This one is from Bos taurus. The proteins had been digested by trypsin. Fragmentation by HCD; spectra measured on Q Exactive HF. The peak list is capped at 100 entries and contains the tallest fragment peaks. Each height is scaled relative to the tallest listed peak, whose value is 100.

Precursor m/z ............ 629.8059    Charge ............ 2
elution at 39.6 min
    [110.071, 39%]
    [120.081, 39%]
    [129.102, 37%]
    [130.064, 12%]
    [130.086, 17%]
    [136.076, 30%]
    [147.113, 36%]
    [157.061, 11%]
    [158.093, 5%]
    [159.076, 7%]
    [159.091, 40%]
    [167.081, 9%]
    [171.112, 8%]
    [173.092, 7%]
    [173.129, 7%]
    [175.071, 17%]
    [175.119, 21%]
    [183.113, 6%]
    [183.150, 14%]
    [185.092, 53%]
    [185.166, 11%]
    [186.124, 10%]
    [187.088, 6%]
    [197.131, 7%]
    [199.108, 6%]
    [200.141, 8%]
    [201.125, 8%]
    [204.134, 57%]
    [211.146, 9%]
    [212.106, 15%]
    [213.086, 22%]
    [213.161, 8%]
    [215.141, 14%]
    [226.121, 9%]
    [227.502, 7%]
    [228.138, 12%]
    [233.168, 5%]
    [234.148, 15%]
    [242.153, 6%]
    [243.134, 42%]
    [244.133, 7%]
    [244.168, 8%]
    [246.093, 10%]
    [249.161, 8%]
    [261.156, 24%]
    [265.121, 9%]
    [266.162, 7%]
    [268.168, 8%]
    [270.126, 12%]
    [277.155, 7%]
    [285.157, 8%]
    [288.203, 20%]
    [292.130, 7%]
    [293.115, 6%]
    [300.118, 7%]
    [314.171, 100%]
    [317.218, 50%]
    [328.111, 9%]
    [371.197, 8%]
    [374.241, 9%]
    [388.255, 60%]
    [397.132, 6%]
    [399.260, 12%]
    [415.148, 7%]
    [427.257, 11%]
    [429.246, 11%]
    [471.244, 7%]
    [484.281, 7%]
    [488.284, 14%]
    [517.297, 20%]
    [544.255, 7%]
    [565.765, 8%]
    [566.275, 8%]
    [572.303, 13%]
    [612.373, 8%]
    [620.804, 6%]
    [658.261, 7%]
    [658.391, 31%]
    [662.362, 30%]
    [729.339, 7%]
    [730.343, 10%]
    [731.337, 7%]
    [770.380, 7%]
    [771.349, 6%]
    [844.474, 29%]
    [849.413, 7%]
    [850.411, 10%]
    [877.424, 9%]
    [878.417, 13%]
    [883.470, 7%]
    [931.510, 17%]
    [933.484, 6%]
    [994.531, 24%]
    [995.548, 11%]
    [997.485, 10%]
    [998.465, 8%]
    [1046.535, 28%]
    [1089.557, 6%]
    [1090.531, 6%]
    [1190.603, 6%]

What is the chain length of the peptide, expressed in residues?
Its length is 11 residues.

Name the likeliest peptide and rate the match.
DPN[Deamidated]SWGLNLNK (prob. 0.99)

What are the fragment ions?
y1 = 147.113; y2 = 261.156; y3 = 374.241; y4 = 488.284; y6 = 658.391; y7 = 844.474; y8 = 931.510; y9 = 1046.535; y10 2+ = 572.303; b2 = 213.086; b3 = 328.111; b4 = 415.148; b9 = 998.465; y1-H2O = 129.102; y1-NH3 = 130.086; y2-NH3 = 244.133; b4-H2O = 397.132; a2 = 185.092; a3 = 300.118; parent-H2O 2+ = 620.804; int GLN = 285.157; immonium W = 159.091

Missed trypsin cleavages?
None were missed.